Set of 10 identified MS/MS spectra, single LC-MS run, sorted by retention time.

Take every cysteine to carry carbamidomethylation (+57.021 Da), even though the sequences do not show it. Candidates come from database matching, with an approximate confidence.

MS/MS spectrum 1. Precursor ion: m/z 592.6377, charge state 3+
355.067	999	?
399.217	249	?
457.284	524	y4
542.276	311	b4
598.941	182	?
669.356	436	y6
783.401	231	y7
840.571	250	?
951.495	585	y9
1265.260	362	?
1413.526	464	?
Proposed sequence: KFEHPWPANPDPNVK (90%)
Monoisotopic mass: 1774.8791 Da
Precursor error: +6.8 ppm
Order taken from the database: K1-H4, P5-W6, P7-A8, P10-D11, P12-K15

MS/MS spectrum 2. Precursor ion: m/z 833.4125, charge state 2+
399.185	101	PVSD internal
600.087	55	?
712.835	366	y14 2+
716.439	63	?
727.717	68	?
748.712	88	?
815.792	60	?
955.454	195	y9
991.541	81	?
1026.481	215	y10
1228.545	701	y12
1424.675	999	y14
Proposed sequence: LQPVSDAGGEATTYTR (90%)
Monoisotopic mass: 1664.8006 Da
Precursor error: +5.9 ppm
Order taken from the database: L1-Q2, P3-V4, S5-D6, G8-R16

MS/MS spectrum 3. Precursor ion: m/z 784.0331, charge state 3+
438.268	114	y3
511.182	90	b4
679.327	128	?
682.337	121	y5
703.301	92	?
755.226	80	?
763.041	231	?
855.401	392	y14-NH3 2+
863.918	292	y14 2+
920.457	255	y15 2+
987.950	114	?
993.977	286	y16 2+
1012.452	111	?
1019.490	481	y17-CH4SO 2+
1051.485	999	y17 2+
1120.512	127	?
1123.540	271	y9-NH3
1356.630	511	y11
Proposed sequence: TFDM[Oxidation]IQEISESENKEDYKK (90%)
Monoisotopic mass: 2349.0682 Da
Precursor error: +3.9 ppm
Order taken from the database: T1-F2, Q6-I8, S9-K14, E15-D16, Y17-K19

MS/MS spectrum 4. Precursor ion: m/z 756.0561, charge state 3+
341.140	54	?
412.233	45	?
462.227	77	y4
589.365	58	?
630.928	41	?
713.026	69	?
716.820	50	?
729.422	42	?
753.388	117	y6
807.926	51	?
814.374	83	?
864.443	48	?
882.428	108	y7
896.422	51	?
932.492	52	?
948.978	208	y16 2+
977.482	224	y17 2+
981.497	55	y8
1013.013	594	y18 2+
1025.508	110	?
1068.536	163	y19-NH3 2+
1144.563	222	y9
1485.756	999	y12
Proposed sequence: IQAGPADKPMIYVEYKGEEK (90%)
Monoisotopic mass: 2265.1351 Da
Precursor error: +5.0 ppm
Order taken from the database: I1-Q2, P5-K8, P9-I11, Y15-K16, G17-K20

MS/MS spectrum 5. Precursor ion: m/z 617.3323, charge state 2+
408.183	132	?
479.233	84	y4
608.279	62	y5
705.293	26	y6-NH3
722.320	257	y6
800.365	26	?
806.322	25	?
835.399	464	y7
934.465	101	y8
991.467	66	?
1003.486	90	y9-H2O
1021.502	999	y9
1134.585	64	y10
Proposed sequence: VLSVLNEATCK (99%)
Monoisotopic mass: 1232.6435 Da
Precursor error: +5.3 ppm
Order taken from the database: A8-K11

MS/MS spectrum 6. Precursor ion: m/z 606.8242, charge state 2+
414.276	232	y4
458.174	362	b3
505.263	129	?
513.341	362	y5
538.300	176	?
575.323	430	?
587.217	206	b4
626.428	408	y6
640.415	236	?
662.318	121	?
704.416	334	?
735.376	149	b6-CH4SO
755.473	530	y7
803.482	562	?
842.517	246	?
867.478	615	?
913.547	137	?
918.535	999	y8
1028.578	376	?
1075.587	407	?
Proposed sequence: M[Oxidation]FYEIVVAPK (99%)
Monoisotopic mass: 1211.6260 Da
Precursor error: +6.4 ppm
Order taken from the database: M1-F2, V7-K10

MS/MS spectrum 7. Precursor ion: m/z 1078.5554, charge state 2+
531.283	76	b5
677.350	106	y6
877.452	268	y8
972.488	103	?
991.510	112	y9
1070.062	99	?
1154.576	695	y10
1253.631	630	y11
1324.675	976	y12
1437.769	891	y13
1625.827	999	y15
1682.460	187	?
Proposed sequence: TISTQGMLAVYNSLSEEGKK (90%)
Monoisotopic mass: 2155.0831 Da
Precursor error: +6.1 ppm
Taxon: Arabidopsis thaliana
Order taken from the database: T1-Q5, G6-M7, S13-L14, S15-K20

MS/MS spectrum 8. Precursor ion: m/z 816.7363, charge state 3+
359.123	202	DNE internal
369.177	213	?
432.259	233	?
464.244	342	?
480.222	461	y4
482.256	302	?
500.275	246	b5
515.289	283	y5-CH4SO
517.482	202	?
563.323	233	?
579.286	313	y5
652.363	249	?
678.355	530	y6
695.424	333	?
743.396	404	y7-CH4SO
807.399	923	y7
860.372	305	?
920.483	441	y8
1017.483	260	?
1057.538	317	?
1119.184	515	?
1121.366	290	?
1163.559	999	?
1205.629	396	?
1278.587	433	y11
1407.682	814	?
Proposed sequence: EGVITVADGNTLDNELEVVEGM[Oxidation]K (90%)
Monoisotopic mass: 2447.1738 Da
Precursor error: +5.4 ppm
Order taken from the database: E1-T5, V6-L12, D13-E15, E20-K23

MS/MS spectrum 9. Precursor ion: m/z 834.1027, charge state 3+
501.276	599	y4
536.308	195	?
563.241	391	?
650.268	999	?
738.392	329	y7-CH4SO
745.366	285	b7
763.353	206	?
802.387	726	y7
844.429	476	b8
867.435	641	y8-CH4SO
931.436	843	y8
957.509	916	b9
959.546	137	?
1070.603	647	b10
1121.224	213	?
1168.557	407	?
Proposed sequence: VLNM[Oxidation]VDGVLLVVDSVEGPM[Oxidation]PQTR (90%)
Monoisotopic mass: 2499.2713 Da
Precursor error: +6.0 ppm
Order taken from the database: V1-G7, V11-V15, G17-M19, P20-R23

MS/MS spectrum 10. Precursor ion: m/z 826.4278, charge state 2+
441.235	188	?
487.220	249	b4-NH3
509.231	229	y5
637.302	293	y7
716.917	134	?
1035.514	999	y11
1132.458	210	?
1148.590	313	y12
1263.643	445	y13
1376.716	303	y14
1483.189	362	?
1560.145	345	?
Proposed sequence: QFIDIGDILGASGSMK (90%)
Monoisotopic mass: 1650.8287 Da
Precursor error: +7.5 ppm
Order taken from the database: Q1-F2, G6-L9, G10-A11, S12-K16

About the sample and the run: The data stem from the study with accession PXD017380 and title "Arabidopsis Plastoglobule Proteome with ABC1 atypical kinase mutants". Sample organism: Arabidopsis thaliana. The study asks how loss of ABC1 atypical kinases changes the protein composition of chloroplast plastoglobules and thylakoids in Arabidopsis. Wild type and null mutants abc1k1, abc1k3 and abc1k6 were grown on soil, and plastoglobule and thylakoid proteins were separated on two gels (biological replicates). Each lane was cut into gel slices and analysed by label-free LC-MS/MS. Conditions of this sample: strain: Col-0; time: 2.5 weeks growth; medium: soil, 16 hour photoperiod. The enzyme used for digestion was trypsin. Mass spectrometer: Q Exactive.